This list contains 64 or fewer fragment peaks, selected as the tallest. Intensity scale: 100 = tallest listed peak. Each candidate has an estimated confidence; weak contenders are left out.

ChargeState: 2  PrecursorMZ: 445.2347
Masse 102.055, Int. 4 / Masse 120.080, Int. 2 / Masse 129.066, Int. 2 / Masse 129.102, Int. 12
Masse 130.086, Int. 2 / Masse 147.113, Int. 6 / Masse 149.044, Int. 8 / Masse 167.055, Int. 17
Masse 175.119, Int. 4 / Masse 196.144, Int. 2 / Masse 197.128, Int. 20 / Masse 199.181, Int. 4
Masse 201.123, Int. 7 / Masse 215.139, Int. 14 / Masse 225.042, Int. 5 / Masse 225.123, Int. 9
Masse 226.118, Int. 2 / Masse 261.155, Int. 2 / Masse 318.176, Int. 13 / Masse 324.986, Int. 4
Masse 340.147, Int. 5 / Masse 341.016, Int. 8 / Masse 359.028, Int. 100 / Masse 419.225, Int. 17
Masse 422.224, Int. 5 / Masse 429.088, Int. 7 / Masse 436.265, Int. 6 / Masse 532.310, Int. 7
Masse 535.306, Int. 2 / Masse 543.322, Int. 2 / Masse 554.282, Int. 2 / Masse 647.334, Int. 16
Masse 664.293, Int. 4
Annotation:
- y1 +K, 147.113
- y2 +N, 261.155
- y3 +G, 318.176
- y4 +T, 419.225
- y5 +L, 532.310
- y6 +D, 647.334
- y1-18, 129.102
- y1-17, 130.086
- b2-18, 225.123
- b3-18, 340.147
- b5-18, 554.282
- a1, 102.055
- a2, 215.139
Candidates, best first:
  ELDLTGNK (confidence 99%)
Mods: none; Calculated mass: 888.4553 Da; Mass error: -0.5 ppm; Explained intensity: 34%; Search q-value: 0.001; Protein match: Internalin, putative (BN1205_041350, B9QR23); Organism: Toxoplasma gondii; Neutral mass: 888.455 Da

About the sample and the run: Taxon: Toxoplasma gondii RH. About 2 billion tachyzoites given 150 µM biotin for 24 h, lysed in RIPA, streptavidin magnetic bead enrichment, on-bead trypsin digestion, C18 desalting; nano-UPLC C18 30-min gradient, Q Exactive DDA top-20 HCD, positive mode. For digestion, trypsin was used. MS/MS acquired on Q Exactive.